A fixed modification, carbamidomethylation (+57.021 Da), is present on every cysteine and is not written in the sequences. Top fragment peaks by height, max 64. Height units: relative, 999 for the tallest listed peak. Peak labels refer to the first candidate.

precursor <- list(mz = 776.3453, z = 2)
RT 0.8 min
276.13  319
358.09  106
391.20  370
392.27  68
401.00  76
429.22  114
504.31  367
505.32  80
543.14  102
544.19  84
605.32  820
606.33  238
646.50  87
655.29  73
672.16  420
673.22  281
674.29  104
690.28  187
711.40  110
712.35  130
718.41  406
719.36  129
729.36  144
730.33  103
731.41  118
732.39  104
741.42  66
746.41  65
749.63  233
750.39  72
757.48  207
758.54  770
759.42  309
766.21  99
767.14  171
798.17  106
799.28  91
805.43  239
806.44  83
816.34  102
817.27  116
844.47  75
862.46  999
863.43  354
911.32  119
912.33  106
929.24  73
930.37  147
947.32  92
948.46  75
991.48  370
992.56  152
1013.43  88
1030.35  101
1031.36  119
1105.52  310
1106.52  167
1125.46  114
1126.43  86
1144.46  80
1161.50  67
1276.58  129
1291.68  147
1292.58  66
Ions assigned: y2 at 276.13, b3-H2O at 358.09, y3 at 391.20, y3+i at 392.27, b4-H2O at 429.22, y4 at 504.31, y4+i at 505.32, b5-H2O at 543.14, y5 at 605.32, y5+i at 606.33, y12^2 at 646.50, b6-H2O at 672.16, b6 at 690.28, y6 at 718.41, y6+i at 719.36, y7 at 805.43, y7+i at 806.44, b8-H2O at 816.34, b8-NH3 at 817.27, y8-H2O at 844.47, y8 at 862.46, y8+i at 863.43, b9-H2O at 929.24, b9-NH3 at 930.37, b9 at 947.32, y9 at 991.48, y9+i at 992.56, b10-H2O at 1030.35, b10-NH3 at 1031.36, y10 at 1105.52, y10+i at 1106.52, b11-NH3 at 1144.46, b11 at 1161.50, b12 at 1276.58, y12 at 1291.68, y12+i at 1292.58
Top candidate: EMDANEGSLTLDTR, confident, 99%
PTMs: none | Precursor mass error: -7.9 ppm | Matched intensity: 66% | Bond coverage: 10 of 13

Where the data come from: The protease used was trypsin. The experiment used LTQ Orbitrap Velos as its mass spectrometer. Low-resolution MS/MS; allow 0.5 m/z on fragment masses.